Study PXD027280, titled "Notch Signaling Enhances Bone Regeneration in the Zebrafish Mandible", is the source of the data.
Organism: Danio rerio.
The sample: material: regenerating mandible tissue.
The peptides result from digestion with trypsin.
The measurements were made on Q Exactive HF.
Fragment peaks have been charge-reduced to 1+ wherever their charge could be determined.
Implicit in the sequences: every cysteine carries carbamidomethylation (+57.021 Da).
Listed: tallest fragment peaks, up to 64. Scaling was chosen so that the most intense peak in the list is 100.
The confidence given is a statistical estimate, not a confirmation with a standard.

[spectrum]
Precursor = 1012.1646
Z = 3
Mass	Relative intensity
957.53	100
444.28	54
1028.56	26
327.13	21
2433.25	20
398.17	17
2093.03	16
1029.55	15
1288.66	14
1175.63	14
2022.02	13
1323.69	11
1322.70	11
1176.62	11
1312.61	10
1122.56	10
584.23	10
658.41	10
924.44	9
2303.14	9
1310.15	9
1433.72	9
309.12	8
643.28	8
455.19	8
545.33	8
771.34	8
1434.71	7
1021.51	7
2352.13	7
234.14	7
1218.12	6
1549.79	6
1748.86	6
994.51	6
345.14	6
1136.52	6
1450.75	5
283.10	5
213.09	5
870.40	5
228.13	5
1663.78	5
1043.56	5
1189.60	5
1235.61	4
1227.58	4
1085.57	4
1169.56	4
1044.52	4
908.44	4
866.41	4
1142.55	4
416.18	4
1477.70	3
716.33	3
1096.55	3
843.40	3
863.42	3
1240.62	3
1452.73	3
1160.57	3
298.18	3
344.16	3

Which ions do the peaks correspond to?
b2-H2O	213.09
internal-QV	228.13
y2	234.14
internal-PLS	298.18
b3-H2O	327.13
internal-TNAG	344.16
b3	345.14
b4-H2O	398.17
b4	416.18
y4	444.28
b5-H2O	455.19
y5	545.33
b6-H2O	584.23
y6	658.41
b9-H2O	924.44
y9	957.53
y18-H2O^2	994.51
y10	1028.56
y20^2	1096.55
y11	1175.63
y24^2	1310.15
y12	1322.70
y13-NH3	1433.72
y13	1450.75
y19	2093.03
y21-NH3	2303.14
y22	2433.25

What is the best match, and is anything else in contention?
ETNAGELQVSDGHFVQFFAPSDLTPLSK
Confidence in the match: 0.99

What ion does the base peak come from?
At m/z 957.53 the ion is y9, which denotes the last 9 residues (PSDLTPLSK), charge 1+.

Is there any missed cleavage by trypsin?
Missed cleavages: none.

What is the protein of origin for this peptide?
Inter-alpha-trypsin inhibitor heavy chain 2 (itih2, Q5RH29), residues 277 to 304.

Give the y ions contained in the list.
y2, y4, y5, y6, y9, y10, y11, y12, y13, y19, y20, y22 and y24.